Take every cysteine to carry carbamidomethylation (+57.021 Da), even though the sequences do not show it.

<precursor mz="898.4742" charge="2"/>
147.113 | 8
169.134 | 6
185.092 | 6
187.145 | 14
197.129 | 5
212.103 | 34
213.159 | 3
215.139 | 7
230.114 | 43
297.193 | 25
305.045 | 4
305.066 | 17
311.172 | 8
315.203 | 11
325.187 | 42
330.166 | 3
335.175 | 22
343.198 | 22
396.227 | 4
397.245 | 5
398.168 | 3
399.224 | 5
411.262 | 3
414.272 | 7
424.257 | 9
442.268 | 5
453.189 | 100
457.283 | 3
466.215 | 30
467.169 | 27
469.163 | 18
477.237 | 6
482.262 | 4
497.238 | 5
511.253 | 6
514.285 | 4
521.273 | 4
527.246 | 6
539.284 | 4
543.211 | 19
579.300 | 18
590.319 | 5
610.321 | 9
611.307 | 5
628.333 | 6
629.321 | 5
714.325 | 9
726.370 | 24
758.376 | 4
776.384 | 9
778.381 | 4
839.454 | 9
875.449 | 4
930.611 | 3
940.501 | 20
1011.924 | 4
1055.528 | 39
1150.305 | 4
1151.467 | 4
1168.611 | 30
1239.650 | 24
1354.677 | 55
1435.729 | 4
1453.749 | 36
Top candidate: GATIVDALDTLFIMGMK
Estimated confidence: 0.99
Mods: none; Theoretical neutral mass: 1794.9260 Da; Matched intensity: 62%; Bonds covered: 13 of 16; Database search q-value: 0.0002; Neutral mass: 1794.934 Da; Order taken from the database: G1-T3, G15-M16
Matched peaks:
147.113 | 8 (y1)
169.134 | 6 (unknown)
185.092 | 6 (unknown)
187.145 | 14 (internal TI-CO)
197.129 | 5 (internal TI-H2O)
212.103 | 34 (b3-H2O)
213.159 | 3 (internal IV)
215.139 | 7 (internal TI)
230.114 | 43 (b3)
297.193 | 25 (unknown)
305.045 | 4 (unknown)
305.066 | 17 (unknown)
311.172 | 8 (unknown)
315.203 | 11 (a4)
325.187 | 42 (b4-H2O)
330.166 | 3 (internal LDT)
335.175 | 22 (y3)
343.198 | 22 (b4)
396.227 | 4 (unknown)
397.245 | 5 (unknown)
398.168 | 3 (unknown)
399.224 | 5 (internal IVDA)
411.262 | 3 (unknown)
414.272 | 7 (a5)
424.257 | 9 (b5-H2O)
442.268 | 5 (b5)
453.189 | 100 (unknown)
457.283 | 3 (unknown)
466.215 | 30 (y4)
467.169 | 27 (unknown)
469.163 | 18 (unknown)
477.237 | 6 (internal DTLF)
482.262 | 4 (unknown)
497.238 | 5 (unknown)
511.253 | 6 (unknown)
514.285 | 4 (unknown)
521.273 | 4 (unknown)
527.246 | 6 (unknown)
539.284 | 4 (b6-H2O)
543.211 | 19 (unknown)
579.300 | 18 (y5)
590.319 | 5 (unknown)
610.321 | 9 (b7-H2O)
611.307 | 5 (unknown)
628.333 | 6 (b7)
629.321 | 5 (unknown)
714.325 | 9 (unknown)
726.370 | 24 (y6)
758.376 | 4 (unknown)
776.384 | 9 (unknown)
778.381 | 4 (unknown)
839.454 | 9 (y7)
875.449 | 4 (unknown)
930.611 | 3 (unknown)
940.501 | 20 (y8)
1011.924 | 4 (unknown)
1055.528 | 39 (y9)
1150.305 | 4 (unknown)
1151.467 | 4 (unknown)
1168.611 | 30 (y10)
1239.650 | 24 (y11)
1354.677 | 55 (y12)
1435.729 | 4 (y13-H2O)
1453.749 | 36 (y13)

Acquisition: The sample derives from Mus musculus. The study tests how amyloid pathology in the 5xFAD Alzheimer's disease mouse model changes the cerebrospinal fluid proteome, using an improved CSF collection method. CSF from 7-month-old 5xFAD mice and wild-type littermates (n = 5 each) was analysed by label-free LC-MS/MS with both data-dependent and data-independent acquisition. 5 µL CSF digested with LysC/trypsin in ammonium bicarbonate with deoxycholate, reduced and alkylated, STAGE-tip C18 desalting; EASY-nLC 1000, 120 min gradient, Q Exactive HF, DDA and DIA; label-free quantification. Sample conditions: material: cerebrospinal fluid. The peptides result from digestion with trypsin. Acquisition details: instrument Q Exactive HF, fragmentation HCD.